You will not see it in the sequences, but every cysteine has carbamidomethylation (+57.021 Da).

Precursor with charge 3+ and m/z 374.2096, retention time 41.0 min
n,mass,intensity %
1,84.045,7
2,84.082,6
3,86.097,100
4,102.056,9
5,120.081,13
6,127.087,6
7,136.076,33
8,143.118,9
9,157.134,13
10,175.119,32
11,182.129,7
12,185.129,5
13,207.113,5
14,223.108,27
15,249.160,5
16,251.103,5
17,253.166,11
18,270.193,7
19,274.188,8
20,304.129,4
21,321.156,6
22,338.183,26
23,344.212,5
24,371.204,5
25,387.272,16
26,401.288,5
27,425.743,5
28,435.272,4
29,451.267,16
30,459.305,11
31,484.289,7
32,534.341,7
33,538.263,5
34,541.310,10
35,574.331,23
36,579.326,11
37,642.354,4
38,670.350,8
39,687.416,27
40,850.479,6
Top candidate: IRVN(deam)GEIYR, high
PTMs: deamidation on N4 | Chemical formula: C49H81N15O15 | Calculated monoisotopic mass: 1119.6037 Da | Bonds covered: 6 of 8 | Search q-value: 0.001
Explained peaks: imm. L/I (86.097); imm. Y (136.076); y1 (175.119); y2 (338.183); y3 (451.267); b2-NH3 (253.166); b5 (541.310); imm. E (102.056); b6 (670.350); b4 (484.289); b2 (270.193); imm. E-H2O (84.045); b2-NH3²⁺ (127.087); y2-NH3 (321.156); int RVN(deam) (371.204); a6 (642.354)

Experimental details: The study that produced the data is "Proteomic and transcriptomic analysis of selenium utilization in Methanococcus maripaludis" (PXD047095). Sample species: Methanococcus maripaludis. The study asks which genes and proteins of the methanogenic archaeon Methanococcus maripaludis respond to selenium supply. Five replicate cultures grown with selenite (culture 0) were serially passaged eight times in selenium-free medium (cultures 1 to 8), and the proteome and transcriptome of selenium-adequate and selenium-depleted cells were compared. Selenium sources and putative transporter mutants were further tested with a reporter strain. Experimental condition: strain: JJ (DSM 2067); genome: CP026606; material: cells; medium: McSe medium. The protease here was trypsin. The instrument was Q Exactive, and the fragmentation method was HCD.